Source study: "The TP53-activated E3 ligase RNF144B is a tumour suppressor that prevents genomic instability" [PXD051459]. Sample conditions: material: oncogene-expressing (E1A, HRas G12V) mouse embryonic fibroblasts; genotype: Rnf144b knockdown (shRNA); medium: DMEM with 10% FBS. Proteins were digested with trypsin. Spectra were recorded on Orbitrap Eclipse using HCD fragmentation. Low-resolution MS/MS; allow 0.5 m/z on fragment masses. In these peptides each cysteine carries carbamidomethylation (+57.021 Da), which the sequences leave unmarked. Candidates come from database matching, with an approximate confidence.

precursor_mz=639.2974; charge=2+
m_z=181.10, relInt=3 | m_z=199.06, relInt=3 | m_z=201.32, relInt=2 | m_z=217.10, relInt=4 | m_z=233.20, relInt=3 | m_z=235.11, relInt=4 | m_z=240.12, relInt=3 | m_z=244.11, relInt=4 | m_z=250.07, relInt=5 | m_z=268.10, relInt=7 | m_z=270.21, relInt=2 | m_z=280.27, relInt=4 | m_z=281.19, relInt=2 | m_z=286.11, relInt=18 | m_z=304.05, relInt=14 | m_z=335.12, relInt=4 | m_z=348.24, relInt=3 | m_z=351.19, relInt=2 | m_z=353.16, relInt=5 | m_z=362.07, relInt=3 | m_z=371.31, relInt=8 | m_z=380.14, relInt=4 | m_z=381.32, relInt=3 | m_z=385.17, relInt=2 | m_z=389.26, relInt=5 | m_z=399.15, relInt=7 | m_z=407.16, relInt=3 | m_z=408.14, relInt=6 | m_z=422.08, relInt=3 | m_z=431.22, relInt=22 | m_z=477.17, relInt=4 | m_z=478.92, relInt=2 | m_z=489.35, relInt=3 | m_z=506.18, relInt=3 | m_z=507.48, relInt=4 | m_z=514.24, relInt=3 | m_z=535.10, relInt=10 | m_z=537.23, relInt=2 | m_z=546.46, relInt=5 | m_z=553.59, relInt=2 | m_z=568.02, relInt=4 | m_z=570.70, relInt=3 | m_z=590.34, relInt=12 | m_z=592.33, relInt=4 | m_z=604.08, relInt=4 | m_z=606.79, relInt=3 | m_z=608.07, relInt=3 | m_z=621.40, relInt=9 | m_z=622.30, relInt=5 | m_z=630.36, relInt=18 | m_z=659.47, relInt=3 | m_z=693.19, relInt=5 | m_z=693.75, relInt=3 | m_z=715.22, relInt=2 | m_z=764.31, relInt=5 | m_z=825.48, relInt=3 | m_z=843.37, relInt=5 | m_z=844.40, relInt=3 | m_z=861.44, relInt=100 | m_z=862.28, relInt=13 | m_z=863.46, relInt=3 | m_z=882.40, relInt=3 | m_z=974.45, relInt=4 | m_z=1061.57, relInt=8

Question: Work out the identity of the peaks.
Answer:
- b2-H2O, 199.06
- b2, 217.10
- y2-NH3, 244.11
- b3-H2O, 286.11
- b3, 304.05
- y3, 348.24
- a4, 389.26
- b4-H2O, 399.15
- y8 2+, 431.22
- y4, 477.17
- b5, 514.24
- y5, 592.33
- precursor-H2O 2+, 630.36
- y6, 693.19
- y7, 764.31
- y8-H2O, 843.37
- y8, 861.44
- y8 13C, 862.28
- y9, 974.45
- y10, 1061.57

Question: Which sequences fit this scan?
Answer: ESSLPATDESNK
P(correct): 99%

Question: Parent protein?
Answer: Probable JmjC domain-containing histone demethylation protein 2C (Jmjd1c, Q69ZK6), residues 1951 to 1962.

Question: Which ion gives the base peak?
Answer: Assignment for m/z 861.44: y8, i.e. the last 8 residues (PATDESNK), charge 1+.